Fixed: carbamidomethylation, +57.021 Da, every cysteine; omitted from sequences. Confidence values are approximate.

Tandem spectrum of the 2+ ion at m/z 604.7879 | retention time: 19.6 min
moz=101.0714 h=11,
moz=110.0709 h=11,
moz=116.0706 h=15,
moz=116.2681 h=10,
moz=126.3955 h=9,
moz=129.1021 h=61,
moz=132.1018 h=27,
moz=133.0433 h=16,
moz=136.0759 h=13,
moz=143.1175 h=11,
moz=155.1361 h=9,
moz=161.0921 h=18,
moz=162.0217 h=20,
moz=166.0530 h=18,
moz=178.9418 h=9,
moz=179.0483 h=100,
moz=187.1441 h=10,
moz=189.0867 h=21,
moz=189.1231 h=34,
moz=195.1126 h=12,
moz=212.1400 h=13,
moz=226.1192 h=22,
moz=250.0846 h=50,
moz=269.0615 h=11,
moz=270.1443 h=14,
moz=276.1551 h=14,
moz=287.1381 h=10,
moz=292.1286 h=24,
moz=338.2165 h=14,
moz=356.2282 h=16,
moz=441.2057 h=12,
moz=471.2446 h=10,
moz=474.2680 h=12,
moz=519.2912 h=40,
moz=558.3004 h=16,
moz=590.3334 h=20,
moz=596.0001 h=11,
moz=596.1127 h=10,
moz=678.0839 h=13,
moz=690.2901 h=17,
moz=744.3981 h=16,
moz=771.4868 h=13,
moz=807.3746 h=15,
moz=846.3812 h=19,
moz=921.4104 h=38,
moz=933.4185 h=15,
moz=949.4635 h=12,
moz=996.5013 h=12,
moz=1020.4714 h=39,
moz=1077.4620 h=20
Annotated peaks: 132.1018 [y1], 189.1231 [y2], 276.1551 [y3], 807.3746 [y7], 921.4104 [y8], 189.0867 [b2], 558.3004 [b5], 846.3812 [b7], 933.4185 [b8], 1077.4620 [b10], 270.1443 [b3-18], 161.0921 [a2], 101.0714 [immonium Q], 133.0433 [immonium C(cam)]
Peptide call: STVNRQCSSGL, 99%
PTMs: only the fixed ones; Mass error: -0.2 ppm; Share of listed intensity explained: 28%; Cleavages seen: 8 of 10; Source protein: 3-ketoacyl-CoA thiolase, peroxisomal (ACAA1, P09110); Location: 117-127; Measured neutral mass: 1207.561 Da

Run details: Sample from Homo sapiens. Sample details: material: prefrontal cortex, sarkosyl-insoluble filament extract; clinical group: FTLD-TDP type C; extract: sarkosyl-insoluble, chymotrypsin digest; fraction: 4. Proteolysis was carried out with chymotrypsin. Instrument and fragmentation method: Q Exactive Plus, HCD.